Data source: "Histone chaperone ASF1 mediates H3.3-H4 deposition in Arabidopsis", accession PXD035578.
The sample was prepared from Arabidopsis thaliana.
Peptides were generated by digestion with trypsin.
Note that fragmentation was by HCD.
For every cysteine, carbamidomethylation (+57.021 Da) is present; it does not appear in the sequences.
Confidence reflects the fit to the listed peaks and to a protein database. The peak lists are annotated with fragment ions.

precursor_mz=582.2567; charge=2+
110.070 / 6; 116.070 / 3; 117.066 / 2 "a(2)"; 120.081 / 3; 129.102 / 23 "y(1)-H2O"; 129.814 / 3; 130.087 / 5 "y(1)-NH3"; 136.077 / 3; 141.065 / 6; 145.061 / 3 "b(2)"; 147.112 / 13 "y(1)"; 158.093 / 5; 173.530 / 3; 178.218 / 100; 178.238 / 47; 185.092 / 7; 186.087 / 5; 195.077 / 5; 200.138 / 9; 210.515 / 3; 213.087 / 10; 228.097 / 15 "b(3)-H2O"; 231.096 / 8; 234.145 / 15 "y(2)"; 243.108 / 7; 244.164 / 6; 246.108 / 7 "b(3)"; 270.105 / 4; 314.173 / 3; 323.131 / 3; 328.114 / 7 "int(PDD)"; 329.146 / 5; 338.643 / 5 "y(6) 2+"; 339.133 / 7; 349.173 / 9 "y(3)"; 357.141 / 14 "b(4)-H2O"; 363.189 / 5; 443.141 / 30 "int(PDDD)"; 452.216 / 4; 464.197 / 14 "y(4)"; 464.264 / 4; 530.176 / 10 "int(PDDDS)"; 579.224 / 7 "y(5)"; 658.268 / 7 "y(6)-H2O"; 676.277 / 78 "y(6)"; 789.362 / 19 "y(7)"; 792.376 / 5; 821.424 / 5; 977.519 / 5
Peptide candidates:
1. SGTELPDDDSK (prob. 99%)
Modified residues: none
Elemental formula: C46H74N12O23
Theoretical neutral mass: 1162.4990 Da
Precursor mass error: -0.1 ppm
Intensity explained: 50%
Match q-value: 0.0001
Precursor neutral mass: 1162.499 Da
Order not shown by the fragments: S1-G2